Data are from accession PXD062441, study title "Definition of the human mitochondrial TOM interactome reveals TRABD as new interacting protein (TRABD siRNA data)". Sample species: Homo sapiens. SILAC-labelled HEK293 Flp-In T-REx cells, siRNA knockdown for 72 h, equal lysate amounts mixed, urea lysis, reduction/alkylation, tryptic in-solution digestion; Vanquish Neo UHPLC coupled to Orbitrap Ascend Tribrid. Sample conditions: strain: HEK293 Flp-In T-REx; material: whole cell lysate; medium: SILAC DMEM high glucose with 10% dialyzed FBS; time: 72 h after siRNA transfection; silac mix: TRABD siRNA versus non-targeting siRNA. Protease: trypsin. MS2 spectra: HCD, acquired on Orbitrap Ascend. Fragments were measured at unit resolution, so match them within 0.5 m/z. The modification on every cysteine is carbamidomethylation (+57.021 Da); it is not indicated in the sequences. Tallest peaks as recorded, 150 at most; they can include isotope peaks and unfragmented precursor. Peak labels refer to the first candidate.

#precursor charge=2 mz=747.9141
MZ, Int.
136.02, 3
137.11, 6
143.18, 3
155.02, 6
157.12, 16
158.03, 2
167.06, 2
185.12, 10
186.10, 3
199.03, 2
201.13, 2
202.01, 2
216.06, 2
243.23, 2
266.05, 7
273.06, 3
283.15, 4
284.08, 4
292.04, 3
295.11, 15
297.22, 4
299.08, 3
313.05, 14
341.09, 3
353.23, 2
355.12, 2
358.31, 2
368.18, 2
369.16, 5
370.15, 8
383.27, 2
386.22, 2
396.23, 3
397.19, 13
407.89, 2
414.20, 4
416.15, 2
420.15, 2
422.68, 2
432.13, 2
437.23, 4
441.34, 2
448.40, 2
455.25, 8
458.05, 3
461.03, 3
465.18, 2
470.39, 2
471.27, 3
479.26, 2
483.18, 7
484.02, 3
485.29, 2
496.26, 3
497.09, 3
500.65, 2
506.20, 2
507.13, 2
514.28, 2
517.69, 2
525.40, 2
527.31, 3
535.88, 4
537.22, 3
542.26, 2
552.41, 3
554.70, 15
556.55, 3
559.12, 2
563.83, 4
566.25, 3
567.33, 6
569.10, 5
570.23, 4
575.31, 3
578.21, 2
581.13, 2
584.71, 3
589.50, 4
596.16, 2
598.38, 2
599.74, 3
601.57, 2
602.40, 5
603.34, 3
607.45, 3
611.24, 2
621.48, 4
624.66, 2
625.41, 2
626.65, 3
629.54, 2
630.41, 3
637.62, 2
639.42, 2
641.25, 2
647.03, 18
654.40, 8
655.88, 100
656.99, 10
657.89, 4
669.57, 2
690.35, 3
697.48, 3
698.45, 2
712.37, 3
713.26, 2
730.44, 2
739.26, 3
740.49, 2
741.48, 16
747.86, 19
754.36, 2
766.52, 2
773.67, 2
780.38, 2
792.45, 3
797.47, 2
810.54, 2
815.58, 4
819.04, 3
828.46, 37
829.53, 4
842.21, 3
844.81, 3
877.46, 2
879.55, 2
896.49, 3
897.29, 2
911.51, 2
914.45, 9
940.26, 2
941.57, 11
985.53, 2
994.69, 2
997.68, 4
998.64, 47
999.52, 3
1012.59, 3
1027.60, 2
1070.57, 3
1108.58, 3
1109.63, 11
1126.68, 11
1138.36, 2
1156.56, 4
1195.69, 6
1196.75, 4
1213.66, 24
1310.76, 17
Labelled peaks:
y(3) +LEK[Label:13C(6)15N(2)] 397.19
y(4) +V 496.26
y(5) +A 567.33
y(6) +S 654.40
y(7) +S 741.48
y(8) +S 828.46
y(9) +L 941.57
y(10) +G 998.64
y(11) +Q 1126.68
y(12) +S 1213.66
y(13) +P 1310.76
y(13)²⁺ 655.88
b(2) +AL 185.12
b(4) +PS 369.16
b(8) 754.36
y(1)-H2O 137.11
y(11)-H2O 1108.58
y(11)-NH3 1109.63
y(12)-H2O 1195.69
y(13)-H2O²⁺ 647.03
b(2)-H2O 167.06
b(6)-NH3 537.22
a(2) 157.12
y(8) iso1 829.53
y(12)-H2O iso1 1196.75
Leading candidate: ALPSQGLSSSAVLEK[Label:13C(6)15N(2)] (prob. 99%)
Monoisotopic mass: 1493.8181 Da
Precursor error: -3.0 ppm
Explained intensity: 48%
Backbone bonds with an ion: 11 of 14
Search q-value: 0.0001
From protein: Sphingosine-1-phosphate lyase 1 (SGPL1, O95470)
Position in protein: 115-129
Protein's organism: Homo sapiens
Observed mass: 1493.814 Da